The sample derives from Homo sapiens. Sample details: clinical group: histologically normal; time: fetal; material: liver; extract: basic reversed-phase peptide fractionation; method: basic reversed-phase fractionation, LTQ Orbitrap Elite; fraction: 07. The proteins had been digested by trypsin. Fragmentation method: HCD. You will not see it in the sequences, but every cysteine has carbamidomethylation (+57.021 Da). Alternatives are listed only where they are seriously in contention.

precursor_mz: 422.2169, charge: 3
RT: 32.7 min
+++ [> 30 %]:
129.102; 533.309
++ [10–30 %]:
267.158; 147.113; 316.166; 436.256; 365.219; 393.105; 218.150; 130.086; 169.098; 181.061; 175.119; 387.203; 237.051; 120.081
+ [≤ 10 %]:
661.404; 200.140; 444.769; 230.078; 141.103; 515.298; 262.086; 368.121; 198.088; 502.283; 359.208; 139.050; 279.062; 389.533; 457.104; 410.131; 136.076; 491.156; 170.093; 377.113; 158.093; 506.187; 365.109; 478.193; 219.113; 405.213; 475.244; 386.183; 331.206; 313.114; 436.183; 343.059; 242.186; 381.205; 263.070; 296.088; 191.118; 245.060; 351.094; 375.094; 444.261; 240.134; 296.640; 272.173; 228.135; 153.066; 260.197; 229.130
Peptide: NM[+15.9949]DNLKPAFAK
Estimated confidence: firm
Chemical formula: C55H89N15O17S
Theoretical neutral mass: 1263.6282 Da
Matched intensity: 72%
Protein's organism: Homo sapiens
Neutral mass: 1263.629 Da
Order not fixed by the main ion series: N1-M2
Ions assigned: 129.102 -> y1-18 | 533.309 -> y5 | 267.158 -> y5^2 | 147.113 -> y1 | 316.166 -> int PAF | 436.256 -> y4 | 365.219 -> y3 | 218.150 -> y2 | 130.086 -> y1-17 | 169.098 -> int PA | 387.203 -> int PAFA | 120.081 -> immonium F | 661.404 -> y6 | 200.140 -> y2-18 | 444.769 -> y8^2 | 230.078 -> int DN | 141.103 -> int PA-28 | 262.086 -> b2 | 198.088 -> b2-64 | 502.283 -> y9^2 | 491.156 -> b4 | 377.113 -> b3 | 219.113 -> int AF | 331.206 -> y6^2 | 313.114 -> b3-64 | 242.186 -> int LK | 263.070 -> int M[+15.9949]D | 191.118 -> int AF-28 | 245.060 -> b2-17 | 444.261 -> int KPAF | 228.135 -> int NL